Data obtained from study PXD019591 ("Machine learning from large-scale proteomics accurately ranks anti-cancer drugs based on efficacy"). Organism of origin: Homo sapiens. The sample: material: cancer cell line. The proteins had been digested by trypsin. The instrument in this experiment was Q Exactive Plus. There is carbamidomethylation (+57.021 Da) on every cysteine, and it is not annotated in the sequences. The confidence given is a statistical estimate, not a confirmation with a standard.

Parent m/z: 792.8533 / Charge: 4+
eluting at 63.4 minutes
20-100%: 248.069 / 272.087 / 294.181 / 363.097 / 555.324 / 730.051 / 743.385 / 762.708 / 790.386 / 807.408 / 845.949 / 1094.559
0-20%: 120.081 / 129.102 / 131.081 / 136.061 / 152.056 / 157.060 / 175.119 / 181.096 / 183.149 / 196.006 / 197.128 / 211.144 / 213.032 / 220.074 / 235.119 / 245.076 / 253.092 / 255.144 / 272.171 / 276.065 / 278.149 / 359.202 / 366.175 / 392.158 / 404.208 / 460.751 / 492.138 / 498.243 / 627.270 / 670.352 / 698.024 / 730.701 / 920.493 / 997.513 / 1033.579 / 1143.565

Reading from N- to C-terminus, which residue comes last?
That is arginine (R).

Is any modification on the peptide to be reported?
Yes, the peptide has phosphorylation on T7 and phosphorylation on S12.

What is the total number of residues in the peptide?
Number of residues: 27.

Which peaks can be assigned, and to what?
175.12: y1, 272.17: y2, 359.20: y3, 555.32: y5, 670.35: y6, 807.41: y7, 404.21: y7^2+, 920.49: y8, 460.75: y8^2+, 1033.58: y9, 845.95: y15^2+, 1143.57: y20^2+, 762.71: y20^3+, 248.07: b2, 363.10: b3, 492.14: b4, 255.14: y2-17, 790.39: y7-17, 997.51: y18-98^2+, 1094.56: y20-98^2+, 220.07: a2, 183.15: internal-PL-28, 197.13: internal-PV, 211.14: internal-PL, 235.12: internal-PH, 245.08: internal-DE, 253.09: internal-HD, 276.07: internal-CD, 366.18: internal-IHD, 392.16: internal-PLT[Phospho]

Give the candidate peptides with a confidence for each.
SCDEPLT[Phospho]PPPHS[Phospho]PTSMLQLIHDPVSPR
Reliability: 0.95

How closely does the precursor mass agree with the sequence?
The calculated m/z is 792.8537, so the error is -0.6 ppm.

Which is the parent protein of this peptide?
Lysine-specific demethylase 2A (KDM2A, Q9Y2K7), residues 707 to 733.

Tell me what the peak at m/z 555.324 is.
The peak at m/z 555.324 is assigned to y5, which represents the last 5 residues (PVSPR), charge 1+.